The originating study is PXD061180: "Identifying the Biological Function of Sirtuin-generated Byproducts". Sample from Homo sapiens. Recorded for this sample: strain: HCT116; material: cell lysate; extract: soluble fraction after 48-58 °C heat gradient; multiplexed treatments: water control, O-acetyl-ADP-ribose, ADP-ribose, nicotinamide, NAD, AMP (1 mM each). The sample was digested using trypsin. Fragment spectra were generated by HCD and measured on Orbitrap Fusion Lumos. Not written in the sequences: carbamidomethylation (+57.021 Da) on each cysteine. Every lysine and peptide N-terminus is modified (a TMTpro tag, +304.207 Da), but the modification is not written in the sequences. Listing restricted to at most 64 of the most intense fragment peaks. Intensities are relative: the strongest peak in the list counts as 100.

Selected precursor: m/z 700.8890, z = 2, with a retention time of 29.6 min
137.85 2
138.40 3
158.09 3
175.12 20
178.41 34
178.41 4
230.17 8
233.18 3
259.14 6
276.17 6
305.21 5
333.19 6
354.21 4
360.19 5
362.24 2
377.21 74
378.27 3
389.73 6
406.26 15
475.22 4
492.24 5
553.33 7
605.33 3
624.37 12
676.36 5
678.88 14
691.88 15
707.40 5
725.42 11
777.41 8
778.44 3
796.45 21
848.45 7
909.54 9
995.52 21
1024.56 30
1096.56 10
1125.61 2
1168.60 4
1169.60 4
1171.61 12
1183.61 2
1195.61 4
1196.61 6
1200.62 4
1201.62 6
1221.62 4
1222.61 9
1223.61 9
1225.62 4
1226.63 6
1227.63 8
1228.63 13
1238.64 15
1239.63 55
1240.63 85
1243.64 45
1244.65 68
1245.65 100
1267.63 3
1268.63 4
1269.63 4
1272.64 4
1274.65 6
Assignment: TFATALDTTR (0.99)
Precursor mass error: +0.2 ppm | Backbone bonds with an ion: 9 of 9 | Protein match: HAUS augmin-like complex subunit 8 (HAUS8, Q9BT25) | Position in protein: 235-244 | Measured neutral mass: 1399.763 Da | Stretches of unproven order: none
What each peak is:
* 175.12 = y1
* 276.17 = y2
* 377.21 = y3
* 492.24 = y4
* 605.33 = y5
* 676.36 = y6
* 777.41 = y7
* 848.45 = y8
* 995.52 = y9
* 406.26 = b1
* 553.33 = b2
* 624.37 = b3
* 725.42 = b4
* 796.45 = b5
* 909.54 = b6
* 1024.56 = b7
* 1125.61 = b8
* 158.09 = y1-NH3
* 259.14 = y2-NH3
* 360.19 = y3-NH3
* 475.22 = y4-NH3
* 707.40 = b4-H2O
* 778.44 = b5-H2O
* 378.27 = a1
* 691.88 = p-H2O(2+)
* 305.21 = whole tag